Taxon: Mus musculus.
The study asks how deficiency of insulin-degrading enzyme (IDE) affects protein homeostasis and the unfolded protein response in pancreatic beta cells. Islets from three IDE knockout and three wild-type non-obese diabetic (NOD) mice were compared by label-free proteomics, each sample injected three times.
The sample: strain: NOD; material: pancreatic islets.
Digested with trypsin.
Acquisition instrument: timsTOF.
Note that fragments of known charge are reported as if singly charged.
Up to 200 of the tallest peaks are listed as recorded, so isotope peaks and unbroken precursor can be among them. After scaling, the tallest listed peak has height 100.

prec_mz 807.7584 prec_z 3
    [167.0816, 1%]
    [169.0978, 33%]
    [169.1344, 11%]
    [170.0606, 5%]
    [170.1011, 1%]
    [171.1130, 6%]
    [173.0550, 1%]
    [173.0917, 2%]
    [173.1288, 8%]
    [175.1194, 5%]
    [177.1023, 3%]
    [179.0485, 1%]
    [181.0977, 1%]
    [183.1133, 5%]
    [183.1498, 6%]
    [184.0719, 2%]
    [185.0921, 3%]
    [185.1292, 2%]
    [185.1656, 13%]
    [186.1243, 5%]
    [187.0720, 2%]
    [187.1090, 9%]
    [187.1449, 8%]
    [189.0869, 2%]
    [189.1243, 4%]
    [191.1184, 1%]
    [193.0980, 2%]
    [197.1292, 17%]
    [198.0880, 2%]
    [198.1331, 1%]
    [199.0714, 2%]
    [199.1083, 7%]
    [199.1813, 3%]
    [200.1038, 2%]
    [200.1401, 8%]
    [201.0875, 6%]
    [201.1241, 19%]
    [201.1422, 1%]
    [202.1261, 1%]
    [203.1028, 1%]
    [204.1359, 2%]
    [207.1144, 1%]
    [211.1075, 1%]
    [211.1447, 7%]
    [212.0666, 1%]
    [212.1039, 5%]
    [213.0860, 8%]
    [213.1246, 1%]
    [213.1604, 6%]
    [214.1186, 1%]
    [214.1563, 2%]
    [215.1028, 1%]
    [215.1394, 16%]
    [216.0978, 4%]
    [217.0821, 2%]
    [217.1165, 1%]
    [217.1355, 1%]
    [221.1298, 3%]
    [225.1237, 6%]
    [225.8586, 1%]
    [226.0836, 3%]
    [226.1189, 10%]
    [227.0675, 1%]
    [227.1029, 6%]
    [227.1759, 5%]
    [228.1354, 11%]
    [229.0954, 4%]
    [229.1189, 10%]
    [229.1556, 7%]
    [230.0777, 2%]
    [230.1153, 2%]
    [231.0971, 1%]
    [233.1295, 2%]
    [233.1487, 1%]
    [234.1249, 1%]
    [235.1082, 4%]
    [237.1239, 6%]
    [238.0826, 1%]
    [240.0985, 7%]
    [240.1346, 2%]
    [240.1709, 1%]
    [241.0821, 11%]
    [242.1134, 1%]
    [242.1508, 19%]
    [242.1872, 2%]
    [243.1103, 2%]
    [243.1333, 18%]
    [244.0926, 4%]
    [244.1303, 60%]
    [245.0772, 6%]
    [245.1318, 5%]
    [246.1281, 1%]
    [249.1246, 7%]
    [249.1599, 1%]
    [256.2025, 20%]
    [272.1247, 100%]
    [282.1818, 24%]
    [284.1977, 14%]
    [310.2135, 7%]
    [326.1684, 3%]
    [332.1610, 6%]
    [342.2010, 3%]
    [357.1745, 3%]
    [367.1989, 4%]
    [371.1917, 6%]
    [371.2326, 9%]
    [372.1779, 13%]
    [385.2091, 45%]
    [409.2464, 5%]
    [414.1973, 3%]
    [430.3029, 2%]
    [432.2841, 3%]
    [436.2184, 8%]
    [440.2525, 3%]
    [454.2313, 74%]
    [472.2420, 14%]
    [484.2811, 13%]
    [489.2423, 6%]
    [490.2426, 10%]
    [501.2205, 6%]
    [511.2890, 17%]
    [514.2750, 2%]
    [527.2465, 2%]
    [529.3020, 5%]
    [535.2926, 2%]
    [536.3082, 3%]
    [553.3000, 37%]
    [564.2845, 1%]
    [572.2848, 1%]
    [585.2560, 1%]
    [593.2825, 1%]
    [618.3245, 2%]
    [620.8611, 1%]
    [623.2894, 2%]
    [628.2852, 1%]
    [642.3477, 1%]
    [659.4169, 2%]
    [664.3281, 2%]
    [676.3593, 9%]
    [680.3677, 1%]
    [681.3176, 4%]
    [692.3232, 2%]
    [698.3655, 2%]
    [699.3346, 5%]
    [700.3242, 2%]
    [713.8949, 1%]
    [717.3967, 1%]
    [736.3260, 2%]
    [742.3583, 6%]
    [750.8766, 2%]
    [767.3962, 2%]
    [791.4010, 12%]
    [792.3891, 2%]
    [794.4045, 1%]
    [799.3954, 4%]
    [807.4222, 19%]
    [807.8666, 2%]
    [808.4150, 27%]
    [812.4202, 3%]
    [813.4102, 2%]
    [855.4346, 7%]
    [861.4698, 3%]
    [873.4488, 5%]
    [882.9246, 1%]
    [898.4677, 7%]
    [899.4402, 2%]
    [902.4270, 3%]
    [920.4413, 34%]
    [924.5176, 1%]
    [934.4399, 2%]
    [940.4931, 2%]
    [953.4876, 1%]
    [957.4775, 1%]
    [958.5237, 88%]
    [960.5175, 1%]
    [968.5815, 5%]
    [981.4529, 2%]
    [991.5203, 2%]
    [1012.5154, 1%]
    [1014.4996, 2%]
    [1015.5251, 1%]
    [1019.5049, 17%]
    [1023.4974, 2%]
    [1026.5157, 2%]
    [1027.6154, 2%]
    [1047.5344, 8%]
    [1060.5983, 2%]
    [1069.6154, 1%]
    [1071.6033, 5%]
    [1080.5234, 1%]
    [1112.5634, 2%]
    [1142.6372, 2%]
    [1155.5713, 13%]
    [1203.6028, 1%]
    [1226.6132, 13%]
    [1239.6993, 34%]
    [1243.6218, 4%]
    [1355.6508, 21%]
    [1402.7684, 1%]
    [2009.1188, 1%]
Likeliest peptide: (+57.02)-LLSSAFDEVYPALPSDVQTAIK
Estimated confidence: 0.90
Elemental formula: C110H173N25O36
Theoretical neutral mass: 2420.2475 Da
Precursor mass error: +2.4 ppm
Explained intensity: 23%
Cleavages seen: 15 of 21
Protein: Importin-5 (Ipo5, Q8BKC5)
Residues: 69-90
Species: Mus musculus
Precursor neutral mass: 2420.253 Da
Ion assignments: 171.1130 b1+, 242.1872 y2-H2O+, 256.2025 a2+, 282.1818 internal PAL, 284.1977 b2+, 332.1610 internal YPA, 371.2326 b3+, 432.2841 y4+, 440.2525 b4-H2O+, 511.2890 b5-H2O+, 527.2465 internal PSDVQ, 529.3020 b5+, 536.3082 y10++, 659.4169 y6+, 676.3593 b6+, 791.4010 b7+, 861.4698 y8+, 873.4488 y16++, 902.4270 b8-H2O+, 920.4413 b8+, 958.5237 y9+, 1019.5049 b9+, 1071.6033 y10+, 1142.6372 y11+, 1239.6993 y12+, 1402.7684 y13+